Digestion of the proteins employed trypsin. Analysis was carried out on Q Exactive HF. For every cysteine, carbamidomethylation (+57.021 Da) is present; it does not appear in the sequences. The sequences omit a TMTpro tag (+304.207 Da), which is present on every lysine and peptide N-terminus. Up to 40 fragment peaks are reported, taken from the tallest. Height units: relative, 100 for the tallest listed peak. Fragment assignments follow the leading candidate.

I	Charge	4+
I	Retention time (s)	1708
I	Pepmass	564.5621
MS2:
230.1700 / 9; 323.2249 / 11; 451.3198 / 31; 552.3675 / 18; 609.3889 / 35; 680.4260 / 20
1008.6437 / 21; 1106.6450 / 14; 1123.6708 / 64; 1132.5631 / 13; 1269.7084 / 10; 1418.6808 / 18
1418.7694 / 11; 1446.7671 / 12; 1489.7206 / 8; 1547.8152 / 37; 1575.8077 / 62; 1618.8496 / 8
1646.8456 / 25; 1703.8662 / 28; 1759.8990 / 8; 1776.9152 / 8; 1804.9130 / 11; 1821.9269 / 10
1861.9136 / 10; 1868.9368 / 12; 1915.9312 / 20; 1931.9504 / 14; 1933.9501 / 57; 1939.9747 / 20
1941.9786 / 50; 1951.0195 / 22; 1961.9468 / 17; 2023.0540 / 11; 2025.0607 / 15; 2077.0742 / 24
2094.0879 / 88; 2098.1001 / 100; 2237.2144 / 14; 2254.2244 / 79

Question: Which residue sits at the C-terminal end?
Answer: Lysine, written K.

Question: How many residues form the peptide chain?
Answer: The peptide has 11 residues.

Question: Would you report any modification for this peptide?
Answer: None.

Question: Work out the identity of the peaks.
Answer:
1123.6708	b4
1575.8077	b7
1547.8152	a7
609.3889	y3
451.3198	y1
1703.8662	b9
1646.8456	b8
1008.6437	b3
680.4260	y4
552.3675	y2
1106.6450	b4-NH3
1132.5631	y7
1446.7671	b6
1804.9130	b10
1418.7694	a6
1269.7084	b5-NH3
1776.9152	y10-H2O
1618.8496	a8

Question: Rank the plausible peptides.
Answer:
* RKDDYCEAGTK (secure)

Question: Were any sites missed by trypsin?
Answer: 2 found, after R1 and K2.

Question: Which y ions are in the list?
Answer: y1, y2, y3, y4 and y7.